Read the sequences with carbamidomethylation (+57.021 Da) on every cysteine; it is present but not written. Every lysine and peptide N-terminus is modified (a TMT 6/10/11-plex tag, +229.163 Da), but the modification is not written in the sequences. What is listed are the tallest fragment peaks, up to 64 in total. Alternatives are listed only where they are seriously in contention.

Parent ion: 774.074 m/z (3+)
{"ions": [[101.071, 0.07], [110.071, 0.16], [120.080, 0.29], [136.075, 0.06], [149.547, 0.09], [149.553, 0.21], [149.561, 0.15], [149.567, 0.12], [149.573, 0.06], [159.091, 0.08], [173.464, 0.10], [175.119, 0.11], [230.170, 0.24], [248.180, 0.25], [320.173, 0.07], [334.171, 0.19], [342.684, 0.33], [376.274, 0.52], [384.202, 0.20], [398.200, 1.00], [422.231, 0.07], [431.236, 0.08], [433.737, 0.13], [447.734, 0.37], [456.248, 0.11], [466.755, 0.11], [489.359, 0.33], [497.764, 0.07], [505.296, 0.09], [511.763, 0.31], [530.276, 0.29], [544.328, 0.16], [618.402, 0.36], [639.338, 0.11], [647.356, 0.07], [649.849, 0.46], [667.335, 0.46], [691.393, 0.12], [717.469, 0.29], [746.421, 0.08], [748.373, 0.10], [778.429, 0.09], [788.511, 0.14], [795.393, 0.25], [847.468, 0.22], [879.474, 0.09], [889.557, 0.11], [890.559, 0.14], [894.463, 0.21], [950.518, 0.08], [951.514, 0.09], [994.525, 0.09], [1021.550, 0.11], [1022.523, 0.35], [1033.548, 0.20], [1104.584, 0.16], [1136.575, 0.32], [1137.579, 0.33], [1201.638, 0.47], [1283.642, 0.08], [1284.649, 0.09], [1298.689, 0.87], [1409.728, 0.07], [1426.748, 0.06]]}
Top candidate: DGQHQVQPPAWTVMELVR, probability 0.99
Modified residues: only the fixed ones
Chemical formula: C100[13C]4H163N28[15N]O29S
Intensity explained: 53%
Bonds covered: 12 of 17
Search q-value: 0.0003
Protein match: Metallo-beta-lactamase domain-containing protein (CTHT_0048770, G0SB38)
Residues whose order the peaks leave open: D1-Q3, M14-V17
Marked peaks: 101.07 (imm. Q), 110.07 (imm. H), 159.09 (imm. W), 175.12 (y1), 230.17 (tag ion), 334.17 (b4²⁺), 398.20 (b5²⁺), 447.73 (b6²⁺), 511.76 (b7²⁺), 530.28 (b3), 639.34 (a4), 647.36 (y5), 649.85 (y11²⁺), 667.34 (b4), 746.42 (y6), 795.39 (b5), 847.47 (y7), 894.46 (b6), 994.53 (a7), 1022.52 (b7), 1033.55 (y8), 1104.58 (y9), 1201.64 (y10), 1298.69 (y11), 1409.73 (y12-NH3), 1426.75 (y12)

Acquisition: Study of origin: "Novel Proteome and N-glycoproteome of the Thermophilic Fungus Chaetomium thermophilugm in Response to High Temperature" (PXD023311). In terms of species, the sample is from Thermochaetoides thermophila. Sample conditions: strain: CGMCC 3.17990; material: mycelium; medium: CCM medium; time: 3 days growth; temperature: 30, 50 and 55 °C mixed in one TMT set; fraction: 8. The sample was digested using trypsin. Which instrument and fragmentation? Q Exactive Plus and HCD.